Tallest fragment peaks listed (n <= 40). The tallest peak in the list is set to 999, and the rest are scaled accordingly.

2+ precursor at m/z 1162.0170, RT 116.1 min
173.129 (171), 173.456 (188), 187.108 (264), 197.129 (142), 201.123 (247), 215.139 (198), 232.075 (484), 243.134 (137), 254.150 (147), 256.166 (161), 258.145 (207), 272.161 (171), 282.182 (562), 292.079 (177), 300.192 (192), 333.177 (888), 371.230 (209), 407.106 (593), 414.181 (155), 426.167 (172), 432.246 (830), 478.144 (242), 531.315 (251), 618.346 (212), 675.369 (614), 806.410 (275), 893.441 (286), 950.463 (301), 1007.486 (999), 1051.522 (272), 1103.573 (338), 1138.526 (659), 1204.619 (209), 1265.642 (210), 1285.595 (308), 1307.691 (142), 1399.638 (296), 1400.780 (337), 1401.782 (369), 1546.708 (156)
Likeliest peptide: VSIAC[Carbamidomethyl]MDFNFMGGSMGSVVGEK [firm]
Formula: C98H155N25O32S4; Theoretical neutral mass: 2322.0153 Da; Matched intensity: 78%; Bonds covered: 16 of 21; From protein: Acetyl-coenzyme A carboxylase carboxyl transferase subunit beta (accD, Q8RGA0); Taxon: Fusobacterium nucleatum; Observed mass: 2322.019 Da
Ions assigned: y11 = 1007.49, y3 = 333.18, y4 = 432.25, y12 = 1138.53, y7 = 675.37, int(C[Carbamidomethyl]MD) = 407.11, b3-18 = 282.18, int(AC[Carbamidomethyl]) = 232.08, y13 = 1285.60, y10 = 950.46, y14 = 1399.64, y9 = 893.44, y8 = 806.41, b2 = 187.11, y5 = 531.32, int(SI) = 201.12, int(AC[Carbamidomethyl]MD) = 478.14, y6 = 618.35, b4 = 371.23, y2-18 = 258.15, b3 = 300.19, int(C[Carbamidomethyl]M) = 292.08, int(SI-28) = 173.13, int(SIA) = 272.16, int(VVG) = 256.17, y15 = 1546.71, int(SIA-18) = 254.15

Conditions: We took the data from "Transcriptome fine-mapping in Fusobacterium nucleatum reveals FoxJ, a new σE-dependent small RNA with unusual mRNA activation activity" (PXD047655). The biological source of the sample is Fusobacterium nucleatum subsp. nucleatum ATCC 23726. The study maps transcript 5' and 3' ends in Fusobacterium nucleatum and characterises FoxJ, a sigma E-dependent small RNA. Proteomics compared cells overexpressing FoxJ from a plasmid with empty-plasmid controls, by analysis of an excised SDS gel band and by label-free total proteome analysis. Recorded for this sample: strain: ATCC 23726; material: cells; genome: NZ_CP028109.1. The protease here was trypsin. Setup: Orbitrap Fusion, HCD.